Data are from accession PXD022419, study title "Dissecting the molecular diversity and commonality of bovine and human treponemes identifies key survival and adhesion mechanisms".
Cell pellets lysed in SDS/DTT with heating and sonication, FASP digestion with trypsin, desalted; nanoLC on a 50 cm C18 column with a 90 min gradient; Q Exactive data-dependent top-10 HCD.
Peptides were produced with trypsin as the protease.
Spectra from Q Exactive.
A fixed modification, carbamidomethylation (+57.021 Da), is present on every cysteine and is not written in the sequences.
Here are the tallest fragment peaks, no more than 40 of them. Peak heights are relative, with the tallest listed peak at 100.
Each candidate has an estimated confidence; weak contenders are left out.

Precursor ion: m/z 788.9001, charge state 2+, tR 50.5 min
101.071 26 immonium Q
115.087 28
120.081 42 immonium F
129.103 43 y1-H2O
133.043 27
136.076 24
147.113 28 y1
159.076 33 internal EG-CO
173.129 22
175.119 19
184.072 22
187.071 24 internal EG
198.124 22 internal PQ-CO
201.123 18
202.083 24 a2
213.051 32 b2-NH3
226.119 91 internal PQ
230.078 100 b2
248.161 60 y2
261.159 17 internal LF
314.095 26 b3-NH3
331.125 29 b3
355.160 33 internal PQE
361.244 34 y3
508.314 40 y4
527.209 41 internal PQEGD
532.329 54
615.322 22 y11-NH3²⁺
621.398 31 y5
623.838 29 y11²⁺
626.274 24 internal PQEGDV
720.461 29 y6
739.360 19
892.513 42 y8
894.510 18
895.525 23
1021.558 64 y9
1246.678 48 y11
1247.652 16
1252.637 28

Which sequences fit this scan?
NDTPQEGDVLFLTK
Confidence: firm, 99%
Could also be: none found